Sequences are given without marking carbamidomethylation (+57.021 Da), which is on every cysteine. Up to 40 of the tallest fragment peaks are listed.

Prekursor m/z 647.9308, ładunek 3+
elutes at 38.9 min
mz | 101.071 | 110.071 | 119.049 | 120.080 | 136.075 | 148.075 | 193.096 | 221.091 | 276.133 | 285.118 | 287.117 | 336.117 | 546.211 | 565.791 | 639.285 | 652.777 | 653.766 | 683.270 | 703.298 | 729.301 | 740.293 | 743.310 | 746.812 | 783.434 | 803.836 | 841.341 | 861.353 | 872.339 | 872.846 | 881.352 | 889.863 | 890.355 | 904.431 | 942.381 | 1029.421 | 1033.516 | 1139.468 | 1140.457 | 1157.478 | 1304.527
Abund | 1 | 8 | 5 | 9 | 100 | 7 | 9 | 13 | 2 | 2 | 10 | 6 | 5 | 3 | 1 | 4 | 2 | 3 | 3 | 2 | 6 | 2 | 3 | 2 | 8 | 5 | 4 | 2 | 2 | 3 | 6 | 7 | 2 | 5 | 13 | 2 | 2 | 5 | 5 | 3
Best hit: YGDGGSTFQSTTGHCVHM (prob. 99%)
Mods: only the fixed ones; Theoretical neutral mass: 1940.7781 Da; Intensity explained: 85%; Residues the ladder does not order: C15-V16, H17-M18
Fragment ions: 101.071 [immonium Q], 110.071 [immonium H], 120.080 [immonium F], 136.075 [immonium Y], 193.096 [a2], 221.091 [b2], 276.133 [internal FQ], 287.117 [y2], 336.117 [b3], 546.211 [y4], 652.777 [y11++], 683.270 [y5], 703.298 [y12++], 740.293 [y6], 746.812 [y13++], 803.836 [y15++], 841.341 [y7], 861.353 [y16++], 881.352 [y17-NH3++], 889.863 [y17++], 942.381 [y8], 1029.421 [y9], 1139.468 [y10-H2O], 1140.457 [y10-NH3], 1157.478 [y10], 1304.527 [y11]

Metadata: Sample from Homo sapiens. Sample details: extract: whole proteome; method: triplex SILAC (light/medium/heavy), basic reversed-phase fractionation, Q Exactive; silac mix: light lenalidomide 1 uM, medium lenalidomide 10 uM, heavy DMSO; fraction: 21. Fragmentation by HCD.